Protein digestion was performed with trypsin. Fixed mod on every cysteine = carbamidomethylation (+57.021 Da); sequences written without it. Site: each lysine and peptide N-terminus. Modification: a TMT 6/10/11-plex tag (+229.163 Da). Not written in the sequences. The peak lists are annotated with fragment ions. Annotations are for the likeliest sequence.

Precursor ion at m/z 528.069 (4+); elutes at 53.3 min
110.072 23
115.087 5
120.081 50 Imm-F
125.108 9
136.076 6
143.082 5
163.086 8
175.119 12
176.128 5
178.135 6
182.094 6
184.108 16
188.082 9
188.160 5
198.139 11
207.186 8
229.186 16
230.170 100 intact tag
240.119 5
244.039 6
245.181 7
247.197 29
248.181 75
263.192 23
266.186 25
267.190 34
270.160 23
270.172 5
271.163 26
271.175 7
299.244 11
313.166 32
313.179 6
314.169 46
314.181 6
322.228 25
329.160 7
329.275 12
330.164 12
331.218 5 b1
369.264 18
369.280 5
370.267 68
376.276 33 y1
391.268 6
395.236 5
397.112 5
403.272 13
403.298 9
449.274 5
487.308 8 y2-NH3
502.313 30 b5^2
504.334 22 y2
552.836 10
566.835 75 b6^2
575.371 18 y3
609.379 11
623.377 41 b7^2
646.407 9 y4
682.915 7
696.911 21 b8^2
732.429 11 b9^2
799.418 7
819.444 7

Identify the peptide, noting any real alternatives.
TIKSDEIFAAAQK
Est. probability: 99%
Lower-ranked matches: none

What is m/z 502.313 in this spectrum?
m/z 502.313 is b5^2: the first 5 residues (TIKSD), charge 2+.

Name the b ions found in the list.
b1, b5, b6, b7, b8 and b9.

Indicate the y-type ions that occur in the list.
y1, y2, y3 and y4.